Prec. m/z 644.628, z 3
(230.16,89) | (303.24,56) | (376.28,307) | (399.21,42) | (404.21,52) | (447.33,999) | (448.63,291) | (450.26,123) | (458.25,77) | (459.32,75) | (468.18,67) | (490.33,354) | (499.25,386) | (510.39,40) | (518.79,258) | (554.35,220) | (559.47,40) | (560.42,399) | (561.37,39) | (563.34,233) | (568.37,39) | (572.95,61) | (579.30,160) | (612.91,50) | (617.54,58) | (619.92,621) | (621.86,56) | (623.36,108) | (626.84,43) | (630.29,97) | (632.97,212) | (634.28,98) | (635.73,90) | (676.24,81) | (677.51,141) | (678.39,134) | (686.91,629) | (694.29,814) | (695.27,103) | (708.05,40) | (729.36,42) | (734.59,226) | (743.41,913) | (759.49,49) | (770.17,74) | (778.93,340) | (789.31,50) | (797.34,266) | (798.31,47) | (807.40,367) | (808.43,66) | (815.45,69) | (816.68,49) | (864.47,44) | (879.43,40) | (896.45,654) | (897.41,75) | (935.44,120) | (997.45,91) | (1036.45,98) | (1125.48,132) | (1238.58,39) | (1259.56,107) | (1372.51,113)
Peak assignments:
y2	303.24
y3	450.26
y4	579.30
y5	694.29
y6	807.40
y6 2+	404.21
y7	935.44
y7 2+	468.18
y8	1036.45
y8 2+	518.79
y9 2+	568.37
b3	634.28
b4	797.34
b4 2+	399.21
b5	896.45
b6	997.45
b6 2+	499.25
b7	1125.48
b7 2+	563.34
b8	1238.58
b8 2+	619.92
b9 2+	677.51
b11 2+	815.45
y5-H2O	676.24
y9-H2O 2+	559.47
b6-H2O 2+	490.33
b7-H2O 2+	554.35
y5 isotope	695.27
b4 isotope	798.31
y6 isotope	808.43
b5 isotope	897.41
Assignment: (tmt)-C(cam)DEYVTQLDEM(ox)QR, probability 0.99
Mods: a TMT 6/10/11-plex tag on the N-terminus, carbamidomethylation on C1 and oxidation on M11; Elemental formula: C76[13C]4H127N20[15N]O30S2; Backbone bonds with an ion: 9 of 12; Measured neutral mass: 1930.862 Da; Residues the ladder does not order: C1-E3, Q12-R13

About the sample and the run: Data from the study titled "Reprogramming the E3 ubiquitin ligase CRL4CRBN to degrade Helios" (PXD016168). The sample derives from Homo sapiens. The sample: run type: fraction series; strain: Jurkat; material: cells; health: T-cell acute lymphoblastic leukemia cell line; time: 4 hours; tmt channels: vehicle (DMSO) x3, ALV1 1 µM, ALV2 1 µM; fraction: 4. Peptides were produced with trypsin as the protease. Acquired on Orbitrap Fusion Lumos with CID. Fragments were measured at unit resolution, so match them within 0.5 m/z.